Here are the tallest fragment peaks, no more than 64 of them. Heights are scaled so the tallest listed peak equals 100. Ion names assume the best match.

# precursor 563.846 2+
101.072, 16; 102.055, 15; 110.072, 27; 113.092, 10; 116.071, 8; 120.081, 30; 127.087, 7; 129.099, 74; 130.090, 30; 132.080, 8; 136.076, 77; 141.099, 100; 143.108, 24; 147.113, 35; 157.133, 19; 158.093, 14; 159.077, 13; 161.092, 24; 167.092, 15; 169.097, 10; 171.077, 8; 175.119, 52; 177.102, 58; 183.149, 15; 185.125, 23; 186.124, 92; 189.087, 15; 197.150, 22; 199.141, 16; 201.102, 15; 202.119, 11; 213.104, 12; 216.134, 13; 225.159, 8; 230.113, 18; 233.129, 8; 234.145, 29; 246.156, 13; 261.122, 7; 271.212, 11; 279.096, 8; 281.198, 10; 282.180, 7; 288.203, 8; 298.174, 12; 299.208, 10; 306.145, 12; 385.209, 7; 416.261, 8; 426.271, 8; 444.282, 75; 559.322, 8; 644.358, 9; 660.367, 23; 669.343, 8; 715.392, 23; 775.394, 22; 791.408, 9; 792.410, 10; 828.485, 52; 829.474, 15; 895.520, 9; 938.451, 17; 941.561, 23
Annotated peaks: 102.055 immonium E | 147.113 y1 | 186.124 b1 | 216.134 y2-H2O | 234.145 y2 | 271.212 a2 | 281.198 b2-H2O | 282.180 b2-NH3 | 298.174 internal PLS | 299.208 b2 | 385.209 internal LAAE | 426.271 y4-H2O | 444.282 y4 | 644.358 y6 | 715.392 y7 | 828.485 y8 | 941.561 y9
Peptide: (+57.02)-KLLAAEPLSK
Match probability: 0.80
Competing matches: K(+57.02)LLAAEPLSK (0.10)
Protein's organism: Homo sapiens

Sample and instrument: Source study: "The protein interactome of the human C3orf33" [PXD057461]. Organism: Homo sapiens. The study maps the protein interaction partners of the poorly characterised human protein C3orf33. U2OS cells stably expressing C3orf33 with an N-terminal or C-terminal 3xFlag tag were used for anti-Flag affinity purification followed by mass spectrometry. Sample details: strain: U2OS; material: cells; genotype: stable expression of 3xFlag-tagged C3orf33; treatment: anti-Flag affinity purification; medium: DMEM high glucose with 10% FBS; extract: anti-Flag bead eluate (3xFlag peptide competition). Enzymatic digestion was performed using trypsin. The spectra were recorded on Q Exactive.